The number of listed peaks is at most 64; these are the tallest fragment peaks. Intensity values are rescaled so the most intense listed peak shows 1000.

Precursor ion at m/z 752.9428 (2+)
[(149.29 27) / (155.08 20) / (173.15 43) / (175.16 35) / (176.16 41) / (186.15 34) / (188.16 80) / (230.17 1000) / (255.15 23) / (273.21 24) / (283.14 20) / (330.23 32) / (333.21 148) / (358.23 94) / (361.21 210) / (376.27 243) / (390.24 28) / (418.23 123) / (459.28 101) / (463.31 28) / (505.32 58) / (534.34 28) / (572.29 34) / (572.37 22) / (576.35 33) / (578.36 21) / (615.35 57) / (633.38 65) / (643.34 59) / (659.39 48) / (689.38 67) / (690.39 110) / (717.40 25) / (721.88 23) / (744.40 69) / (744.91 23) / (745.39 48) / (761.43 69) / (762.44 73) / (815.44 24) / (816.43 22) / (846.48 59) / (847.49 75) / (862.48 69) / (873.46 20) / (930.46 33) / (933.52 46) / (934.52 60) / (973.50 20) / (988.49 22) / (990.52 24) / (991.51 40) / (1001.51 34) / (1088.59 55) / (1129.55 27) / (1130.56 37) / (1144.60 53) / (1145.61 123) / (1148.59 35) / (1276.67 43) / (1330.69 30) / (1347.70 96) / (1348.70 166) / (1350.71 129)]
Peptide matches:
1. [+229.1629]-QTISPGSAASK[+229.1629] [0.99]
Calculated mass: 1503.8663 Da
Precursor mass error: +3.2 ppm
Intensity explained: 36%
Bonds covered: 7 of 10
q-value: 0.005
Species: Mus musculus
Observed mass: 1503.871 Da
Residues the ladder does not order: P5-A8
Fragment assignments:
cleaved tag: 230.17
a1: 330.23
b1: 358.23
y1: 376.27
b2: 459.28
y2: 463.31
y3: 534.34
b4: 659.39
y7: 846.48
y8: 933.52
Further peaks fit a co-eluting peptide: [+229.1629]-MGPGATAGGAEK[+229.1629] [z=2] - b2 418.23, y2 505.32, y3 576.35, y4 633.38, b5 643.34, y5 690.39, y6 761.43, y7 862.48, b11 1129.55

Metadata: Organisms in this study: Homo sapiens and Mus musculus. Recorded for this sample: method: TMT isobaric labelling, high pH reversed-phase fractionation, nanoLC-MS/MS DDA; fraction: fraction 11. The protease used was trypsin. For these spectra the fragmentation method was HCD.